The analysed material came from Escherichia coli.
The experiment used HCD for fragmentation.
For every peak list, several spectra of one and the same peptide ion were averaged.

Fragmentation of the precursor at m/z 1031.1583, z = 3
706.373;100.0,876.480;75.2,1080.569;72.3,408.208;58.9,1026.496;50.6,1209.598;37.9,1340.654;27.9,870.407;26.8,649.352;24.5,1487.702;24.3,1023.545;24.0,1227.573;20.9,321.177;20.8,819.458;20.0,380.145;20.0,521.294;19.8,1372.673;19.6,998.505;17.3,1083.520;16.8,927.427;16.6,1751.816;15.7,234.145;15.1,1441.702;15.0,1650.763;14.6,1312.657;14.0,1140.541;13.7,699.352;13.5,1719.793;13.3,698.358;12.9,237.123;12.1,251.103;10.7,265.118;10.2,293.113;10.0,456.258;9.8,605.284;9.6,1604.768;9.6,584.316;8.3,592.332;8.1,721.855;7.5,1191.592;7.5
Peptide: DALRQNGDGVGGSITYDYEGFGIGGAISSSK, probability 99%
Molecular formula: C132H203N37O49
Cleavages seen: 24 of 30
From protein: Outer membrane porin C (ompC, P06996)
Order taken from the database: D1-R4, G7-D8, Y18-E19, S30-K31
Fragment ions:
y(2) 234.145
internal TY-CO 237.123
internal TY 265.118
internal YE 293.113
y(3) 321.177
internal TYD 380.145
y(4) 408.208
b(4) 456.258
y(5) 521.294
b(5) 584.316
y(6) 592.332
b(13)-H2O++ 605.284
y(7) 649.352
b(6) 698.358
y(8) 706.373
y(9) 819.458
b(8) 870.407
y(10) 876.480
b(9) 927.427
a(10) 998.505
y(11) 1023.545
b(10) 1026.496
y(12) 1080.569
b(11) 1083.520
b(12) 1140.541
y(13)-H2O 1191.592
b(13) 1227.573
a(14) 1312.657
b(14) 1340.654
y(14) 1372.673
b(15) 1441.702
y(15) 1487.702
b(16) 1604.768
y(16) 1650.763
b(17) 1719.793
y(17) 1751.816